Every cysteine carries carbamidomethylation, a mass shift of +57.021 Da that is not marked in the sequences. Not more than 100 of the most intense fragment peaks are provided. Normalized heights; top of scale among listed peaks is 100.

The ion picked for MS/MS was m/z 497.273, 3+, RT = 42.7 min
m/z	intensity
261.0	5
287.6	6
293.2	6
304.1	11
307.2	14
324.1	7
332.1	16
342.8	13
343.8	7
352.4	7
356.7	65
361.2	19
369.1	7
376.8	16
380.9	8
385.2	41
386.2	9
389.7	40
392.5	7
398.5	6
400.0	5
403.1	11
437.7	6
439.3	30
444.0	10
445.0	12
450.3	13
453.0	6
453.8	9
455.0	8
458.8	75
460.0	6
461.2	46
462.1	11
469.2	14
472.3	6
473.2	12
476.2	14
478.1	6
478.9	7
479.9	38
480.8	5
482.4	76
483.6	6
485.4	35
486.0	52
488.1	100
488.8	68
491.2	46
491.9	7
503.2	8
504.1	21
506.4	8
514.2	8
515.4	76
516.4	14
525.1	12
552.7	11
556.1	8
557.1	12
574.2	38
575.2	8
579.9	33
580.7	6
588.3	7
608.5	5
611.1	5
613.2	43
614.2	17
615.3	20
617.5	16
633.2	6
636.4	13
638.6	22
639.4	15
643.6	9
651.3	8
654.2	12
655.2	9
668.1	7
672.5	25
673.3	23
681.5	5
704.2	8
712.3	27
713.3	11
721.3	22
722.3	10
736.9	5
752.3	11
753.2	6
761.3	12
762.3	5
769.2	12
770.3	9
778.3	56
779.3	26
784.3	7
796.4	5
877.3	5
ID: KQQEVVGFLEANK
Estimated probability: 99%
Also possible: none found
PTMs: none; Theoretical neutral mass: 1488.7936 Da; Share of listed intensity explained: 51%; Bond coverage: 9 of 12; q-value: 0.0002; Residues the ladder does not order: K1-Q2, Q3-E4, N12-K13
Peak assignments:
261.0: y2
332.1: y3
461.2: y4
574.2: y5
721.3: y6
361.2: y6^2
778.3: y7
389.7: y7^2
439.3: y8^2
488.8: y9^2
617.5: y11^2
514.2: b4
613.2: b5
307.2: b5^2
712.3: b6
356.7: b6^2
769.2: b7
458.8: b8^2
515.4: b9^2
579.9: b10^2
615.3: b11^2
385.2: b7^2 or b3
672.5: b12^2 or y12-H2O^2
491.2: parent-H2O^3
462.1: y4+i
575.2: y5+i
614.2: b5+i
713.3: b6+i
722.3: y6+i
779.3: y7+i

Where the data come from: Digest: trypsin. Peptides were fragmented with CID. The fragment scans are low resolution (about ±0.5 m/z).